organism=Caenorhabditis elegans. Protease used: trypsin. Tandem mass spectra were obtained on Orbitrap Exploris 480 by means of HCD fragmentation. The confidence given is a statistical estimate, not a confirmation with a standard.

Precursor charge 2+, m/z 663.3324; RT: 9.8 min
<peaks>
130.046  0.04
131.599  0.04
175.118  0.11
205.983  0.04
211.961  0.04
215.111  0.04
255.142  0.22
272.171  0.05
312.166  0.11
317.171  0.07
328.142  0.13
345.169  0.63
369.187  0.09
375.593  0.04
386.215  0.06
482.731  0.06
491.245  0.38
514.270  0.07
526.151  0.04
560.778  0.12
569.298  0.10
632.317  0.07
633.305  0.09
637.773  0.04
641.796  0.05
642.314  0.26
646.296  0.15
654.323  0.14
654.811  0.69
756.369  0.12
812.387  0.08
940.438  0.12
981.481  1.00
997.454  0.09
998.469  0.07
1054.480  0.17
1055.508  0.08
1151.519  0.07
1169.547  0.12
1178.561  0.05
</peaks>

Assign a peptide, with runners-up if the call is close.
#1 MGRPQNQQGGPR, probability 90%

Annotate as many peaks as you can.
175.118 y1+, 255.142 y2-NH3+, 272.171 y2+, 312.166 y3-NH3+, 317.171 a3+, 328.142 b3-NH3+, 345.169 b3+, 369.187 y4-NH3+, 386.215 y4+, 482.731 y9-NH3++, 491.245 y9++, 514.270 y5+, 560.778 y10-NH3++, 569.298 y10++, 654.323 precursor-H2O++, 654.811 precursor-NH3++, 756.369 y7+, 812.387 b7+, 940.438 b8+, 981.481 y9+, 997.454 b9+, 1054.480 b10+, 1151.519 b11+

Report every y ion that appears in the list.
y1, y2, y4, y5, y7, y9 and y10.

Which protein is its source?
Polyadenylate-binding protein (Q17350), residues 484 to 495; number of other genes with the same peptide: 1.

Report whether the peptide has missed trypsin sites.
None were missed.

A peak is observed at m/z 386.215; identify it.
At m/z 386.215 the ion is y4+, which denotes the last 4 residues (GGPR), charge 1+.